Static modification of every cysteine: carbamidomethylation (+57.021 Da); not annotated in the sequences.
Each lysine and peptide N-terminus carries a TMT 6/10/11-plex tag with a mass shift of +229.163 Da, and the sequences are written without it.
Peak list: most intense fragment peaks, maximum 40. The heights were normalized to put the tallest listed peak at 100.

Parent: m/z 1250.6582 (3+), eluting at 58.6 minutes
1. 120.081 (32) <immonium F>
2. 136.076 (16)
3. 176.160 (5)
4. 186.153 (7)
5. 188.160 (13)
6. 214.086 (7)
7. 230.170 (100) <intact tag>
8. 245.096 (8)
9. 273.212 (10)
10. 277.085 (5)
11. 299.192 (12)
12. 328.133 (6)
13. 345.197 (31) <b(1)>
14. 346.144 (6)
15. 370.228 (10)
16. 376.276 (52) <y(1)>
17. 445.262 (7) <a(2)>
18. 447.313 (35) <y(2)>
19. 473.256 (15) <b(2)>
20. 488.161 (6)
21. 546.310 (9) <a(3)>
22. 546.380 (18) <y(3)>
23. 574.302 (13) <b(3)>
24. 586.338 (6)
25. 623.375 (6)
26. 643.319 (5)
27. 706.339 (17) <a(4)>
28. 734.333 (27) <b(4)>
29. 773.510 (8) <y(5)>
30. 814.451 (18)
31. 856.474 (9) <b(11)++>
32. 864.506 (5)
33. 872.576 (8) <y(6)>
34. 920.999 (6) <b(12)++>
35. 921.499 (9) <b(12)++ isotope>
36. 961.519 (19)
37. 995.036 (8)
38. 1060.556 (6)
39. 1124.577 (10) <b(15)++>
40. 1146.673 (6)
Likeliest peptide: DQTCPPAIELKEFMEVEEGTDVNIVAK (strong)
PTMs: only the fixed ones; Error: +0.4 ppm; Intensity explained: 68%; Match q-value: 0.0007; From protein: Titin (Ttn, A2ASS6)

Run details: Taxonomy: Mus musculus. Proteins were proteolysed with trypsin. Data were collected with HCD fragmentation on Q Exactive.